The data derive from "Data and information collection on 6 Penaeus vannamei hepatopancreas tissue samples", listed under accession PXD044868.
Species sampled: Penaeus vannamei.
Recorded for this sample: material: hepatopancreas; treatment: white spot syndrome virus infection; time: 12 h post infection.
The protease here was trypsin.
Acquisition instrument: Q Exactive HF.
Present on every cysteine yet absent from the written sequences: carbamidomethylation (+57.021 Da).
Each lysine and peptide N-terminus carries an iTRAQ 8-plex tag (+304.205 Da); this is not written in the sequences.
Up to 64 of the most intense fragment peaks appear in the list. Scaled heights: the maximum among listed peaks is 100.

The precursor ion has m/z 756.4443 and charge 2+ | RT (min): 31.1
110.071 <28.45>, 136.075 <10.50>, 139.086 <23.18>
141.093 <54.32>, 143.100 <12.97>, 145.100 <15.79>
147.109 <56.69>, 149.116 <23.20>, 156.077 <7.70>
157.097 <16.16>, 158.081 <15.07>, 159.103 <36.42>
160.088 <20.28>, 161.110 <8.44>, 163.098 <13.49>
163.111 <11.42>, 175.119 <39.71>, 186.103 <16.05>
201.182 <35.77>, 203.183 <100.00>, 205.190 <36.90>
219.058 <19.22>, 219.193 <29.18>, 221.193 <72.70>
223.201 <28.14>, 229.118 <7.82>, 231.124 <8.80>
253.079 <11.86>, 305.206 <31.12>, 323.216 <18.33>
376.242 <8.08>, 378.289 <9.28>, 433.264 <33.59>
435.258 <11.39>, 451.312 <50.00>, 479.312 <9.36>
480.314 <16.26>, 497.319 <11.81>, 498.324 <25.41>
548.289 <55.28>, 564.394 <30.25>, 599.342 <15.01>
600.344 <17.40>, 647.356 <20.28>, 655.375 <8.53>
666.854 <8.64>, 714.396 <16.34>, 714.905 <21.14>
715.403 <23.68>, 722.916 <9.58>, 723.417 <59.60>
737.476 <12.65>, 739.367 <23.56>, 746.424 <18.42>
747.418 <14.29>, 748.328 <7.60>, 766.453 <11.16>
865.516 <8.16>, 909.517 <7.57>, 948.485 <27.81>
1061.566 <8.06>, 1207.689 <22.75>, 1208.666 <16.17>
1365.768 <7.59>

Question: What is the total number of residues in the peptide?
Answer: A total of 8 residues.

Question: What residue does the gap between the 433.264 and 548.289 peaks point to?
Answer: That is a gap of 115.025, so it matches aspartate (D) (residue mass 115.027).

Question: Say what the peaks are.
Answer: 451.312 [y1]; 564.394 [y2]; 766.453 [y4]; 865.516 [y5]; 433.264 [b1]; 548.289 [b2]; 647.356 [b3]; 746.424 [b4]; 948.485 [b6]; 1061.566 [b7]; 305.206 [intact tag]

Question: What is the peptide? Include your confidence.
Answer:
  QDVVSDIK [99%]

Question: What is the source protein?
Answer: Serpin 3 (A0A0A0U6U7), residues 108 to 115 (shared; other genes: 1).

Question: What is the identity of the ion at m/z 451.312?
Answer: m/z 451.312 is assigned as y1, that is, the last residue (K), charge 1+.

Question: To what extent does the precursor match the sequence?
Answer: Error in ppm: -5.0 (calculated m/z 756.4481).

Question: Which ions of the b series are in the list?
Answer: b1, b2, b3, b4, b6 and b7.